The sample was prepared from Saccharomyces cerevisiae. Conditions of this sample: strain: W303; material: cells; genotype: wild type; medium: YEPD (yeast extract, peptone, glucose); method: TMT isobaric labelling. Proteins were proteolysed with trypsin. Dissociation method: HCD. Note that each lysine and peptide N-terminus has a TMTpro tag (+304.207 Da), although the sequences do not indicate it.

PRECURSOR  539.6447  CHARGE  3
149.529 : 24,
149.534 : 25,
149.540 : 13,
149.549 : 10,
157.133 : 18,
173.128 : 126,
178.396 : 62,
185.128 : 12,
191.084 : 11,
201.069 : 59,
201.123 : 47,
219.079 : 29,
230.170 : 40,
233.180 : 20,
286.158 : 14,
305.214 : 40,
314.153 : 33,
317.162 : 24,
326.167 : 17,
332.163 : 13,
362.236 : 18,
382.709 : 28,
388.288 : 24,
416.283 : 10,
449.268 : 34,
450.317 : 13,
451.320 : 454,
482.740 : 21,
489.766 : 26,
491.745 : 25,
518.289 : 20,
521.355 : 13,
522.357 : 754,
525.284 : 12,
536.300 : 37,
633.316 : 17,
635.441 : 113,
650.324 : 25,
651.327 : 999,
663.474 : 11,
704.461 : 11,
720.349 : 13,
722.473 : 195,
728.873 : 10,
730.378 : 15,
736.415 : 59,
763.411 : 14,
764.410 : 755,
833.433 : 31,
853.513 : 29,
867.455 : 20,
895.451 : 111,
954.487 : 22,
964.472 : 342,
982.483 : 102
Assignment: GSSDLMSLAK 99%
Chemical formula: C57[13C]14H123N13[15N]4O22S
Calculated monoisotopic mass: 1615.9100 Da
Cleavages seen: 9 of 9
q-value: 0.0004
Source protein: Pre-mRNA-splicing factor CWC24 (CWC24, P53769)
Location: 38-47
Taxon: Saccharomyces cerevisiae
Order taken from the database: none
Assigned peaks: 451.320: y1, 522.357: y2, 635.441: y3, 722.473: y4, 853.513: y5, 362.236: b1, 449.268: b2, 536.300: b3, 651.327: b4, 764.410: b5, 895.451: b6, 982.483: b7, 704.461: y4-H2O, 518.289: b3-H2O, 633.316: b4-H2O, 964.472: b7-H2O, 736.415: a5, 867.455: a6, 954.487: a7, 157.133: LA-CO internal, 173.128: SL-CO internal, 185.128: LA internal, 191.084: MS-CO internal, 201.069: MS-H2O internal, 201.123: SL internal, 219.079: MS internal, 314.153: LMS-H2O internal, 332.163: LMS internal, 305.214: cleaved tag